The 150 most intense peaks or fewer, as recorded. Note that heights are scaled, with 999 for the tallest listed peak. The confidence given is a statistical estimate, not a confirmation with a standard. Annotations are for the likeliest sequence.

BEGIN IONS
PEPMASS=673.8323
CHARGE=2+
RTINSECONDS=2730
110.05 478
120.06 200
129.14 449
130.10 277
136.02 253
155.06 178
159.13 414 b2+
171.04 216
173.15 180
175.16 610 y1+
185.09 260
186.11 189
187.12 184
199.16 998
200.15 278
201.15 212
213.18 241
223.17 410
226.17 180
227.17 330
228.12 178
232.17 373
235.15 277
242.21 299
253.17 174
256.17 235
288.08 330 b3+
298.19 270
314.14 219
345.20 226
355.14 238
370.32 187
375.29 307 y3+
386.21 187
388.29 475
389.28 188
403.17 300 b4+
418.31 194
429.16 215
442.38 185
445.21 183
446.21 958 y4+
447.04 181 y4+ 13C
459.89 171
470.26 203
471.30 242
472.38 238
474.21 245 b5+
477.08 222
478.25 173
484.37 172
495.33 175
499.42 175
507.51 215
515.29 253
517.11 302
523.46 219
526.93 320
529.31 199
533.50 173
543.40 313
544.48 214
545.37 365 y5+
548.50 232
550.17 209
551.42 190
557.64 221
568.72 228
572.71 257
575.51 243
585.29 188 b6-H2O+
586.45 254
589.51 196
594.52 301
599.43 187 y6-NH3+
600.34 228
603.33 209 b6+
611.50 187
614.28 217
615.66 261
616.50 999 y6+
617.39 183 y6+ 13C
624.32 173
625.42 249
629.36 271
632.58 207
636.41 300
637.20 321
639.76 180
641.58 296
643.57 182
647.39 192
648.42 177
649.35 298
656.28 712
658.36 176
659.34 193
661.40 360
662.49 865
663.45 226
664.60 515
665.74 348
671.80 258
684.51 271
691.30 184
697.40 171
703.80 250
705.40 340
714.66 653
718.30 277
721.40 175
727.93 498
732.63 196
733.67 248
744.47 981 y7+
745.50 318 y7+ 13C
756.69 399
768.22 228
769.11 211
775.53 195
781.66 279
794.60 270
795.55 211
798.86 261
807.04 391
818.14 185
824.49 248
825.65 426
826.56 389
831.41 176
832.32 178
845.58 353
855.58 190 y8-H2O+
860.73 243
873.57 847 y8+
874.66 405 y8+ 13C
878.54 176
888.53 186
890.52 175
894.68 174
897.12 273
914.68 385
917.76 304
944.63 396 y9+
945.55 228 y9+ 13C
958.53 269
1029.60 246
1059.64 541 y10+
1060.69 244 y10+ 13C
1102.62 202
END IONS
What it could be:
- TGEDAEQAVASLR, 0.99
Formula: C54H91N17O23 | Theoretical neutral mass: 1345.6474 Da | Matched intensity: 22% | Protein match: Uncharacterized protein (TGME49_258000, S8GBY4) | Location: 479-491 | Stretches of unproven order: T1-G2, S11-L12

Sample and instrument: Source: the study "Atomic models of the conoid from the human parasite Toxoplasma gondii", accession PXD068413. Organism(s): Toxoplasma gondii. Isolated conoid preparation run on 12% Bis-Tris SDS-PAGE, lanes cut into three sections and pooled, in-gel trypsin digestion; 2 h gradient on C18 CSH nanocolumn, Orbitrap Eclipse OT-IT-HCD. The digesting enzyme was trypsin. MS used: Orbitrap Eclipse. Fragments were measured at unit resolution, so match them within 0.5 m/z.